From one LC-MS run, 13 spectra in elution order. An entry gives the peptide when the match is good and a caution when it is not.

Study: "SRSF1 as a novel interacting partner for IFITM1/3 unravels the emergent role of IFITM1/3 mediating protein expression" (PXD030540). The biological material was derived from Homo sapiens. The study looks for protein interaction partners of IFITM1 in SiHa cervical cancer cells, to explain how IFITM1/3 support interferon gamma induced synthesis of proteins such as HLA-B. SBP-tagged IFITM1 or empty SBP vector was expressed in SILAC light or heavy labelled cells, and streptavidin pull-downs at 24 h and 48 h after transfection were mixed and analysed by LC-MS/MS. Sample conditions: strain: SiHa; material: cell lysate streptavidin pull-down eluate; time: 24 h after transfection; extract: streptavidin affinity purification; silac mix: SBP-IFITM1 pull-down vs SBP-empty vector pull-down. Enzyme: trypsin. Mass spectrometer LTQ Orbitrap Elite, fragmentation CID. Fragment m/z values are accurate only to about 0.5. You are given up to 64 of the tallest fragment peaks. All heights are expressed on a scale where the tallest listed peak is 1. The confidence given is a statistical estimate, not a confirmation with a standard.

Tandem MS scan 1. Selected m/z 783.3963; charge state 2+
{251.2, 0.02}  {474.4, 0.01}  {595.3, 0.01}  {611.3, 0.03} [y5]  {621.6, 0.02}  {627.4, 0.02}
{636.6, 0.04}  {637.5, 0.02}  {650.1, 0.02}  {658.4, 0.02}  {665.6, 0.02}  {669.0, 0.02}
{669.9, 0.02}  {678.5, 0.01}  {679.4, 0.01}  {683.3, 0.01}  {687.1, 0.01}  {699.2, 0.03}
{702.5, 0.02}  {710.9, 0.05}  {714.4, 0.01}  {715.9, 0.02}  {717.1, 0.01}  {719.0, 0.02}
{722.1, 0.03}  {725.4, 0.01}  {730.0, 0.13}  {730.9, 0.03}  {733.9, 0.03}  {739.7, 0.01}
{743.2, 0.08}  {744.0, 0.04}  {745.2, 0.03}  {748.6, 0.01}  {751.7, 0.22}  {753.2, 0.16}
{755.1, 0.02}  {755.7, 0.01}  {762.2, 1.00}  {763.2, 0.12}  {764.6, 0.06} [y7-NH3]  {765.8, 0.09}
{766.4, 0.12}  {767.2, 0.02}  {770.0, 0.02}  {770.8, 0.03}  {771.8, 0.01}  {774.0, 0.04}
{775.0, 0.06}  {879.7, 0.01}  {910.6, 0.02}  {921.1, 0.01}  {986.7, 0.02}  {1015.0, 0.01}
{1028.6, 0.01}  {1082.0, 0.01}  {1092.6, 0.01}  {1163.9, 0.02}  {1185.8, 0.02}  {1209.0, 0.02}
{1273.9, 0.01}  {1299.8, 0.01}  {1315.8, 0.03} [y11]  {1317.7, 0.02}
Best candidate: LHSM(+15.99)K(+43.01)EGIHAQQK
Match probability: 0.35
Other candidates: other, probability 0.65

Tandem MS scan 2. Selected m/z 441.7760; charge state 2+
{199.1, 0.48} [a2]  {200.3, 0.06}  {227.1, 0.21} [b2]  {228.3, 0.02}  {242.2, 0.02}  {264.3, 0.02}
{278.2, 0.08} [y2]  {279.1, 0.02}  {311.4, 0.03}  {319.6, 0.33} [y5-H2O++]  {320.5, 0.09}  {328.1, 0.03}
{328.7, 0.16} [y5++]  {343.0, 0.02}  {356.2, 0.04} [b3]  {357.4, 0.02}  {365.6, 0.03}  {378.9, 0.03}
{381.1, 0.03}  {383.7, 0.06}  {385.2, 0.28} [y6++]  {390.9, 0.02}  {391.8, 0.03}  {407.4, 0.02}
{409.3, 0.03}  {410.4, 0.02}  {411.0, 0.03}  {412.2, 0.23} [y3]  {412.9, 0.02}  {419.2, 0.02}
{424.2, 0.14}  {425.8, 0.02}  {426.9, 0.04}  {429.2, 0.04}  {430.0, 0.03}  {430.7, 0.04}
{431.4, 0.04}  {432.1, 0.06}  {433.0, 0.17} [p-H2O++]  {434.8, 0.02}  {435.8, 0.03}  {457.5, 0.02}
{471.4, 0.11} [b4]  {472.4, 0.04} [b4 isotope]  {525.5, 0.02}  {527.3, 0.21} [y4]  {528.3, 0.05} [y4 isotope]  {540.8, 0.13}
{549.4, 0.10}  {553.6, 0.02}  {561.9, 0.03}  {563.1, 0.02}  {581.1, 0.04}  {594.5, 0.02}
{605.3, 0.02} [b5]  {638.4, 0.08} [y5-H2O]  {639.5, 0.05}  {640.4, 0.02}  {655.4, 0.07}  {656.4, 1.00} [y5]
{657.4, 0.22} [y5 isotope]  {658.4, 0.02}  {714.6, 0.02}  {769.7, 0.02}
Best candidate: LIEDK(+6.02)PR(+6.02)
Match probability: 0.99
Molecular formula: C26[13C]12H67N11O12; Error: +0.1 ppm; Share of listed intensity explained: 68%; Residues the ladder does not order: P6-R7

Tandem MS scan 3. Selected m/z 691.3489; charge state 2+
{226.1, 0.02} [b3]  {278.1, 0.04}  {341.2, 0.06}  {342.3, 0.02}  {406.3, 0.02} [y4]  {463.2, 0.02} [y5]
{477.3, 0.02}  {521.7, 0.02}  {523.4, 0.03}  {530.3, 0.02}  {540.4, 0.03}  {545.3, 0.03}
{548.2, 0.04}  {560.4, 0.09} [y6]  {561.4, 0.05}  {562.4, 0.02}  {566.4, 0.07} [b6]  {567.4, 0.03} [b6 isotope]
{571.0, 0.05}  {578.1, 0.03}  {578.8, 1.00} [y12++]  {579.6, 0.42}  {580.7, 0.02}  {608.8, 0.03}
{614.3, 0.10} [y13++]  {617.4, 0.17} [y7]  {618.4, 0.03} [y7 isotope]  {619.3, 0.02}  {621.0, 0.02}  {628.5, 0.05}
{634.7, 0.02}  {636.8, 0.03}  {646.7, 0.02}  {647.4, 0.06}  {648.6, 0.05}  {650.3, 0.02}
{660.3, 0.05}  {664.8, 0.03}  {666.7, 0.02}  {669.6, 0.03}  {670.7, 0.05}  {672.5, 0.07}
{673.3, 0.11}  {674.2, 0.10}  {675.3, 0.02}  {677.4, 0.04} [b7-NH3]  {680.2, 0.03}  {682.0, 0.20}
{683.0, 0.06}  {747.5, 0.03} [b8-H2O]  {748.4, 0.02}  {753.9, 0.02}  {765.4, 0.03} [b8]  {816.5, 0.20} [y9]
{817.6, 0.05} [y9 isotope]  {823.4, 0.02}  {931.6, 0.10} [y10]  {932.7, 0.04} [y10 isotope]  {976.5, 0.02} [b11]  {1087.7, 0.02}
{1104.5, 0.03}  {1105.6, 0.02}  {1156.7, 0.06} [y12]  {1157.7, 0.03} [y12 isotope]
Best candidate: GPAPQDQAGPGGAPR(+6.02)
Match probability: 0.99
Molecular formula: C51[13C]6H90N20O20; Error: -0.7 ppm; Share of listed intensity explained: 50%; Residues the ladder does not order: G1-P2, P4-Q5, Q7-A8, G12-R15

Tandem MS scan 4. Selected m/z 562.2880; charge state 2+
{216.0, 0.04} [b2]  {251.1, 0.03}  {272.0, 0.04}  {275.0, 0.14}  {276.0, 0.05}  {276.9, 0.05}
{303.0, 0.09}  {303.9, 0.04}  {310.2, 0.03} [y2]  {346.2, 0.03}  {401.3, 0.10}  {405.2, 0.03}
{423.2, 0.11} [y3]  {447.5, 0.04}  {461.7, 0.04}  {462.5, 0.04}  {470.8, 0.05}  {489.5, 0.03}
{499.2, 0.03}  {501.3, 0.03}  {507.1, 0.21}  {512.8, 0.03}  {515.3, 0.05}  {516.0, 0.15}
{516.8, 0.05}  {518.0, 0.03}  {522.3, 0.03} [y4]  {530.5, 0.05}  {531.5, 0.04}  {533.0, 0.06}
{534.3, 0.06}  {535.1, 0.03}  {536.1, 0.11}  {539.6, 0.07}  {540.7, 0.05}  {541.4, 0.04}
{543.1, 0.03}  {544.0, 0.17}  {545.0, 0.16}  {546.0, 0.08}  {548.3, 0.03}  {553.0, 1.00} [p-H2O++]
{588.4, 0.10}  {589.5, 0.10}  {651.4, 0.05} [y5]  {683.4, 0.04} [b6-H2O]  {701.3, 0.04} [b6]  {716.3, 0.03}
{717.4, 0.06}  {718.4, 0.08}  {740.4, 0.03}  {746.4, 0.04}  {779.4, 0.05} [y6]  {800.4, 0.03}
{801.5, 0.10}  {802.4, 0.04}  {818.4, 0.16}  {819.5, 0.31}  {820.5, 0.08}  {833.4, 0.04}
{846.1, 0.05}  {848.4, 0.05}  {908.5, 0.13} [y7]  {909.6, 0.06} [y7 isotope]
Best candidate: SQEQEVLER(+6.02)
Match probability: 0.80
Other candidates: other, probability 0.20

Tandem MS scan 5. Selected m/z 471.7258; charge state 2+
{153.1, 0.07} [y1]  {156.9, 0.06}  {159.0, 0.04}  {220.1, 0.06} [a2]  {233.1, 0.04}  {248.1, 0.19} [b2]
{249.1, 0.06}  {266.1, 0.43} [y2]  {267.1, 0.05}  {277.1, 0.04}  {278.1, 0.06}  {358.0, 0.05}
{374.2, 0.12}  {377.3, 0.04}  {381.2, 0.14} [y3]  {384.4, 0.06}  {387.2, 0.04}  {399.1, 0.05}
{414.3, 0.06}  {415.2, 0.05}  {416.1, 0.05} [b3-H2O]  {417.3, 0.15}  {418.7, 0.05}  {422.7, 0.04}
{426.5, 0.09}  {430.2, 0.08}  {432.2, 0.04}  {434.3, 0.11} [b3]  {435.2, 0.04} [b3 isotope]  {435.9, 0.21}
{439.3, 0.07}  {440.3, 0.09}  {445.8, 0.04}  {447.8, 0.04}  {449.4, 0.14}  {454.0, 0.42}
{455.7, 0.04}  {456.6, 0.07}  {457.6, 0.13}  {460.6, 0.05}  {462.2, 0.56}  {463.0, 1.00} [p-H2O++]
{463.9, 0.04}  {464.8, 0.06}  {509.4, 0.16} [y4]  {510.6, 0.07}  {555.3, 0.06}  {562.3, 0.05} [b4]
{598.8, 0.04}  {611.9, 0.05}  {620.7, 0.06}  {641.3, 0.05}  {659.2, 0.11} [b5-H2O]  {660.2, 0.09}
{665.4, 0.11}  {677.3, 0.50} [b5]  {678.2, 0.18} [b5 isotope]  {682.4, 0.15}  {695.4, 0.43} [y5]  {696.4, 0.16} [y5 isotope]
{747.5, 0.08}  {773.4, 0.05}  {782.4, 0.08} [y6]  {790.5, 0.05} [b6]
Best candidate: C(+57.02)SWQDLK(+6.02)
Match probability: 0.99
Molecular formula: C34[13C]6H61N11O13S; Error: -0.2 ppm; Share of listed intensity explained: 49%; Residues the ladder does not order: none

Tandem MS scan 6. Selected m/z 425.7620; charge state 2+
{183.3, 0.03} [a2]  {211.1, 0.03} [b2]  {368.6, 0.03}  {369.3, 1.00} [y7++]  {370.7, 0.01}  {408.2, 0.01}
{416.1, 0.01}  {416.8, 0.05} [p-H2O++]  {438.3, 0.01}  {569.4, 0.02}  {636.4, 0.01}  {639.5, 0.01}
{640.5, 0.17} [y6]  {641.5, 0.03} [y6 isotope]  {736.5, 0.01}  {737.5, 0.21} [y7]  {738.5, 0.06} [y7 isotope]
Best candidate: IPAMTIAK(+6.02)
Match probability: 0.99
Molecular formula: C32[13C]6H69N9O10S; Error: +0.6 ppm; Share of listed intensity explained: 92%; Residues the ladder does not order: A3-K8

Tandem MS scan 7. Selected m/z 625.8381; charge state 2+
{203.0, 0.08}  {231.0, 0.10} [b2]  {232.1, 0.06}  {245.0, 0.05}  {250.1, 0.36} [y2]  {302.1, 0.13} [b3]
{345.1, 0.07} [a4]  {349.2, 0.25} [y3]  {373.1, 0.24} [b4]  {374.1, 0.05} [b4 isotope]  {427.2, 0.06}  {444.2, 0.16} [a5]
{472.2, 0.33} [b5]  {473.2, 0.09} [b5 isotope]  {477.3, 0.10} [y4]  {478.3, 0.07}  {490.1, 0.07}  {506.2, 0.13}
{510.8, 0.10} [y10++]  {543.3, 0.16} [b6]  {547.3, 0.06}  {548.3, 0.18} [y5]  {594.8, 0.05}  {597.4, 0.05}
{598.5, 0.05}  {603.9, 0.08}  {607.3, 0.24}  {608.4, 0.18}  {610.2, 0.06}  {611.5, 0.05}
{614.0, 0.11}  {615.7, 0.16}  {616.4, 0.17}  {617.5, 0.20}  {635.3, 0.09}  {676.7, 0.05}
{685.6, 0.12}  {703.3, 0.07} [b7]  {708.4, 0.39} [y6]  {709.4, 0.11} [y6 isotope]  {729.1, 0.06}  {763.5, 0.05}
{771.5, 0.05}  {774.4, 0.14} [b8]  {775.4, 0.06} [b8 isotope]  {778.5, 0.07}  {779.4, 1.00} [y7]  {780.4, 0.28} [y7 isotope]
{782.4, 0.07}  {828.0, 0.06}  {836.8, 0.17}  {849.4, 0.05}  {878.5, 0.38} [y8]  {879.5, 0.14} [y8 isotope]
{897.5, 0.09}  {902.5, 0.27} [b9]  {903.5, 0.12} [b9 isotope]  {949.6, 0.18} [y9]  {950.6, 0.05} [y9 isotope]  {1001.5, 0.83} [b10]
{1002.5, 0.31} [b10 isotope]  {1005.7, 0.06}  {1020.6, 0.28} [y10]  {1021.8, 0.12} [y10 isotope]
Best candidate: MVAAVAC(+57.02)AQVPK(+6.02)
Match probability: 0.99
Molecular formula: C47[13C]6H93N15O15S2; Error: -0.1 ppm; Share of listed intensity explained: 70%; Residues the ladder does not order: M1-V2, P11-K12

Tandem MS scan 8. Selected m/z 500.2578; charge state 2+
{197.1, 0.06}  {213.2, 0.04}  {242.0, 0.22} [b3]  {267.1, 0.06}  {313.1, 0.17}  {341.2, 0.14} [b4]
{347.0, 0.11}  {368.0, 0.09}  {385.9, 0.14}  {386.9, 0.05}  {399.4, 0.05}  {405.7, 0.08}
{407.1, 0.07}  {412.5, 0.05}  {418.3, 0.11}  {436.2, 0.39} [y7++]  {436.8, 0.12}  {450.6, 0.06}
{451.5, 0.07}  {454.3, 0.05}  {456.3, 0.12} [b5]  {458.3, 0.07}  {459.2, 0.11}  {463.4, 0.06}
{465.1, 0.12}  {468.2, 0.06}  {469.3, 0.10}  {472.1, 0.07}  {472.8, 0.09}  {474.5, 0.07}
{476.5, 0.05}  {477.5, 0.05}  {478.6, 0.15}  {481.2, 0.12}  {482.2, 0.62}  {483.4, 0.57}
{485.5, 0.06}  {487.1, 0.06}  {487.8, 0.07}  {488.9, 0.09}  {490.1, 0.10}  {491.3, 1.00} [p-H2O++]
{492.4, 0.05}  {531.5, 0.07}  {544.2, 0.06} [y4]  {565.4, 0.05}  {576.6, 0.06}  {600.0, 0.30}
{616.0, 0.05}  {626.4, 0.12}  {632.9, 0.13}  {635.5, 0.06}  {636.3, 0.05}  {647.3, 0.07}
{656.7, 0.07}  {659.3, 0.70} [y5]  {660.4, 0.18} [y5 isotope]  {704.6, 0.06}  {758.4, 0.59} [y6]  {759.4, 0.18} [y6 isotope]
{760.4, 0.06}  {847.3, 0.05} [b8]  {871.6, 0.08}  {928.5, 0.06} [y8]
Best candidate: AGLVDDFEK(+6.02)
Match probability: 0.99
Molecular formula: C38[13C]6H68N10O16; Error: -0.6 ppm; Share of listed intensity explained: 41%; Residues the ladder does not order: D6-E8

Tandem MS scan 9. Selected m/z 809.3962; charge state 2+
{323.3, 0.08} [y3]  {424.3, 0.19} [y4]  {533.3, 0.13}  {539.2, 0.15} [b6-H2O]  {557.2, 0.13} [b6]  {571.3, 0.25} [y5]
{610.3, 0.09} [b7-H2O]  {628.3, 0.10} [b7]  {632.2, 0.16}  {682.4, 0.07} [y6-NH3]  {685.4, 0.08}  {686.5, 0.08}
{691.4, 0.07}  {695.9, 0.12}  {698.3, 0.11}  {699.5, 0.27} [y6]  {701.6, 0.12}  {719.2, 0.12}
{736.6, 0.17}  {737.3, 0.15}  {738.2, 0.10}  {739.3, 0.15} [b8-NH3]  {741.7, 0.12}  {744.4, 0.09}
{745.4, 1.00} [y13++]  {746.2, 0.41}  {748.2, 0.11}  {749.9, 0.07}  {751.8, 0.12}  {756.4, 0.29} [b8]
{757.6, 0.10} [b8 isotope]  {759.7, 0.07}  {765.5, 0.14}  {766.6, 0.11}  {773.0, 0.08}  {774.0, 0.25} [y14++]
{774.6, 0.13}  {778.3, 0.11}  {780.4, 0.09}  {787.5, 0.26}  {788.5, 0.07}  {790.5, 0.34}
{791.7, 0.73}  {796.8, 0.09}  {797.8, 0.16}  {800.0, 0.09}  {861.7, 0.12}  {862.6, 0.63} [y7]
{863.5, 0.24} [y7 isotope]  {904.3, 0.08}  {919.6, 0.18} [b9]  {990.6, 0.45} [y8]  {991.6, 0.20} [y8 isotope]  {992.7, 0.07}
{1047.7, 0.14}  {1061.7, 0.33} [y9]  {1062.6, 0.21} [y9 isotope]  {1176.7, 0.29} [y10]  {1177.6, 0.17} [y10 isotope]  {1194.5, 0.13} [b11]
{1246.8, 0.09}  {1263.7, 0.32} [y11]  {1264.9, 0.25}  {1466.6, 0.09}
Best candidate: AGPESDAQYQFTGIK(+6.02)
Match probability: 0.99
Molecular formula: C65[13C]6H106N18O25; Error: +0.0 ppm; Share of listed intensity explained: 53%; Residues the ladder does not order: P3-E4, G13-K15

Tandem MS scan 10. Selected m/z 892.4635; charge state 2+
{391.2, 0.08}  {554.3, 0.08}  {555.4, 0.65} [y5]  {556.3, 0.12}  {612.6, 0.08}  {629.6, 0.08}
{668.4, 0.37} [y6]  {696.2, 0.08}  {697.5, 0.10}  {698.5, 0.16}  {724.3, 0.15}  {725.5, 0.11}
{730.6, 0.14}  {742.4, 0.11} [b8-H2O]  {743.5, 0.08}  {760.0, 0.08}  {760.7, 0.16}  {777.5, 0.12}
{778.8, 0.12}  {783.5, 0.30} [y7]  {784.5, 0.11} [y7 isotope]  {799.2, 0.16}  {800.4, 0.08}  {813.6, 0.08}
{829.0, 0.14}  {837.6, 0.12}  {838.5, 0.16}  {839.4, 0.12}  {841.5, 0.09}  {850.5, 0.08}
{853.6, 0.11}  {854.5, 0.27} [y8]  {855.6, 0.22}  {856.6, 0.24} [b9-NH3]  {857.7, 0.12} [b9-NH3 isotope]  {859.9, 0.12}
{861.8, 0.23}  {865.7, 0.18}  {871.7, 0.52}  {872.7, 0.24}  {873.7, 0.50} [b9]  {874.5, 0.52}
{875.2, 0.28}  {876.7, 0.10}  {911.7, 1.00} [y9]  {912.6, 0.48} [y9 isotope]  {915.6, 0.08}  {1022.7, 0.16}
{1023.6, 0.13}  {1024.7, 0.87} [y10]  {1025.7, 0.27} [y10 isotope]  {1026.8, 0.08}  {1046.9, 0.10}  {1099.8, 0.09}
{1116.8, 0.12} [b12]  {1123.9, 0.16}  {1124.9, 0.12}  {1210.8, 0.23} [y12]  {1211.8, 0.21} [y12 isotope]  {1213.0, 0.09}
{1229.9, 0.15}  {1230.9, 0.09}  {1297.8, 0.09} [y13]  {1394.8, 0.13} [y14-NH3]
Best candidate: LASTNSSVLGADLPSSMK(+6.02)
Match probability: 0.99
Molecular formula: C68[13C]6H128N20O28S; Error: -0.3 ppm; Share of listed intensity explained: 48%; Residues the ladder does not order: L1-N5, S7-V8, P14-K18

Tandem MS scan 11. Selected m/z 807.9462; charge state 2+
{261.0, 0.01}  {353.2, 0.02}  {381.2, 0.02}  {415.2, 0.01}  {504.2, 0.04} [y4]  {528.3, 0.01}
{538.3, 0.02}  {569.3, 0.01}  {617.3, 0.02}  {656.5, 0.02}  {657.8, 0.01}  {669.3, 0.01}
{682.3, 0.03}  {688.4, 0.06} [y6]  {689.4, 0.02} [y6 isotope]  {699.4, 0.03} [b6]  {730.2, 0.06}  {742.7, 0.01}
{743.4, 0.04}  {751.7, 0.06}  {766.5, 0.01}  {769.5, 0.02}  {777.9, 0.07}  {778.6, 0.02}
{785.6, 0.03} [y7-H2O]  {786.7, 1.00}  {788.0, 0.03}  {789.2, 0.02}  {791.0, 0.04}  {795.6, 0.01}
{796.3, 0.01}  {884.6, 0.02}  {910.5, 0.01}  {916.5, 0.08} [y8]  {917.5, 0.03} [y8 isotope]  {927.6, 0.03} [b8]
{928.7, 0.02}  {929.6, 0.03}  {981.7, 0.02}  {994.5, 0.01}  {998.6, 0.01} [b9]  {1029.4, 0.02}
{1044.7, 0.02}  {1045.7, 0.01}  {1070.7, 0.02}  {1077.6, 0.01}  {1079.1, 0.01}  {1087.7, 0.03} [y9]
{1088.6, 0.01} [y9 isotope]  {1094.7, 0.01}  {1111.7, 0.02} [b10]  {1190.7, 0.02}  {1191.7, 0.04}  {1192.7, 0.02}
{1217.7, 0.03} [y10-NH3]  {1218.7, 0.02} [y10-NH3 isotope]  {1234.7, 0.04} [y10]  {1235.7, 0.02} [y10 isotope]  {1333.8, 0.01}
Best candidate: IPAVFK(+43.01)IDALNENK
Match probability: 0.90
Molecular formula: C73H119N19O22; Error: +0.1 ppm; Share of listed intensity explained: 20%; Residues the ladder does not order: I1-V4, I7-D8, N11-K14

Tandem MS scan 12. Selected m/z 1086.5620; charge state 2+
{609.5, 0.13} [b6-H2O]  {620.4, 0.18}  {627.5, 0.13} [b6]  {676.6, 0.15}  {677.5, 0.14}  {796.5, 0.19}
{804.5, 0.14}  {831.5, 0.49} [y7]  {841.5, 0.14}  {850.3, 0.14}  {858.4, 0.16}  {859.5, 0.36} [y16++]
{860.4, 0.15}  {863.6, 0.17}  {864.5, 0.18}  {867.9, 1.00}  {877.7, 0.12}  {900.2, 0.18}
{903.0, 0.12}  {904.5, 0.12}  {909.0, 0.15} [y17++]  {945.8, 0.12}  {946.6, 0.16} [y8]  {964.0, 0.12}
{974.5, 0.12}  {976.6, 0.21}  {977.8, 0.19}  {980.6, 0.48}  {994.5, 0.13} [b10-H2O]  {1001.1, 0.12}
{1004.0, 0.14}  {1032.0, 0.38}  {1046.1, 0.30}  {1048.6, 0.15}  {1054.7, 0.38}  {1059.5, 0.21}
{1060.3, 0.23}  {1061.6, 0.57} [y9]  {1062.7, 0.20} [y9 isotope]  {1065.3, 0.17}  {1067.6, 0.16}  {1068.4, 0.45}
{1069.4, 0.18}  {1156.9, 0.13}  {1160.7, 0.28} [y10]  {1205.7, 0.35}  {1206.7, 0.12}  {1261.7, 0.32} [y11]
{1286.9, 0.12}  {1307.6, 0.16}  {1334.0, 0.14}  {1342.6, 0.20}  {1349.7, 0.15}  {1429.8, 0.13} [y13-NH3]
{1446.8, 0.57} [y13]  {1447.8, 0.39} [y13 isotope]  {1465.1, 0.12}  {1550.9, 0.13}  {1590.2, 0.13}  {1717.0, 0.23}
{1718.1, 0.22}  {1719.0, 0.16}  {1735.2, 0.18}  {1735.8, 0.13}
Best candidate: EILVGDVGQTVDDPYATFVK(+6.02)
Match probability: 0.90
Molecular formula: C92[13C]6H152N22O33; Error: +0.0 ppm; Share of listed intensity explained: 29%; Residues the ladder does not order: E1-L3, G5-D6, G8-Q9, P14-K20

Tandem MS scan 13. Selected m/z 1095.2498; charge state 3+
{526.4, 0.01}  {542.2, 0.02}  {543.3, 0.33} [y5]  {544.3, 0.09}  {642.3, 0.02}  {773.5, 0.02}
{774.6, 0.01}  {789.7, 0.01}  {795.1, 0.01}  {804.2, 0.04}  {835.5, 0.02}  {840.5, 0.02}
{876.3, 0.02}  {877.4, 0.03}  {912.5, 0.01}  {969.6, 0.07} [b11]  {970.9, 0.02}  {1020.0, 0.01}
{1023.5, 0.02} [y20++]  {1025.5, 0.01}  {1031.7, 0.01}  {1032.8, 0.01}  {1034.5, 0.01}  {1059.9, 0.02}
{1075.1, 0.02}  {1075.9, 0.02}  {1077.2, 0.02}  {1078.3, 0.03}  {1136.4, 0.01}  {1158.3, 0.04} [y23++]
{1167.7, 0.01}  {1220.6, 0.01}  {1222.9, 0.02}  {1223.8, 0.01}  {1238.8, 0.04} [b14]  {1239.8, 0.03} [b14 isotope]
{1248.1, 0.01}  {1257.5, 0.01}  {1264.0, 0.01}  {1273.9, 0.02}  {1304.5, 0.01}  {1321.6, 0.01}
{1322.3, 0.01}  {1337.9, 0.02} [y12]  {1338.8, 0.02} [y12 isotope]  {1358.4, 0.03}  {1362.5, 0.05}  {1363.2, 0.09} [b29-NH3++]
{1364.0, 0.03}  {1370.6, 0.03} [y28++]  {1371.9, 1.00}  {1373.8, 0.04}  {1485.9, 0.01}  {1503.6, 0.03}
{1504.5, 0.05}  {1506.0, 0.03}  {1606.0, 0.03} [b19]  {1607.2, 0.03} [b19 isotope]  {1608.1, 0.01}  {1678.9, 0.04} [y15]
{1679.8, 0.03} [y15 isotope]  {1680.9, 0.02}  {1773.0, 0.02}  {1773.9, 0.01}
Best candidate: K(+6.02)PAAGLSAAPVPTAPAAGAPLMDFGNDFVPPAPR(+6.02)
Match probability: 0.90
Molecular formula: C137[13C]12H231N39O42S; Error: +0.4 ppm; Share of listed intensity explained: 29%; Residues the ladder does not order: K1-L6, S7-V11, P12-A14, P15-A19, P20-M22, D23-V29, P30-R34